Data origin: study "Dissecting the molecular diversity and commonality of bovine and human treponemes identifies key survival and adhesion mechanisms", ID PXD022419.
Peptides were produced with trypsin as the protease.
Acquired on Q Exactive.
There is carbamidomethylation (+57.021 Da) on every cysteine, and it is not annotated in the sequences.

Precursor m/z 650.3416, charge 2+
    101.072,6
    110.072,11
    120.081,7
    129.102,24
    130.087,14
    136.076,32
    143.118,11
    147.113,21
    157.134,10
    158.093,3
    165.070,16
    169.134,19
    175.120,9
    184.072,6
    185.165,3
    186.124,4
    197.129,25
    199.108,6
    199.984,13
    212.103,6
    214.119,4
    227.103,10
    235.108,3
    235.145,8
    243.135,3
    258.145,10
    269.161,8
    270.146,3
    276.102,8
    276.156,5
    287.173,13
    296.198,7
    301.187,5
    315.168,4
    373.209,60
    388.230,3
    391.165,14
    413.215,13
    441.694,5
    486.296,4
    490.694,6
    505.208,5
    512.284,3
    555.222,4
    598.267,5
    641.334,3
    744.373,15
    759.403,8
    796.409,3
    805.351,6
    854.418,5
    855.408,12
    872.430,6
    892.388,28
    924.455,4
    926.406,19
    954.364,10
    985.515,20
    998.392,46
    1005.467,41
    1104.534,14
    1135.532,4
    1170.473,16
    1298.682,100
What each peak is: 101.072 -> Q immonium, 110.072 -> H immonium, 129.102 -> y1-H2O+, 130.087 -> y1-NH3+, 147.113 -> y1+, 184.072 -> b3-H2O+, 258.145 -> y2-H2O+, 276.156 -> y2+, 287.173 -> a4+, 315.168 -> b4+, 413.215 -> y3+, 512.284 -> y4+, 641.334 -> prec-H2O++, 744.373 -> y6+, 854.418 -> y7-H2O+, 855.408 -> y7-NH3+, 872.430 -> y7+, 985.515 -> y8+
Peptide call: GSGILQTMVHEK 0.99
Monoisotopic mass: 1298.6653 Da
Explained intensity: 23%
Bond coverage: 7 of 11
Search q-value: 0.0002
Residues whose order the peaks leave open: G1-I4, T7-M8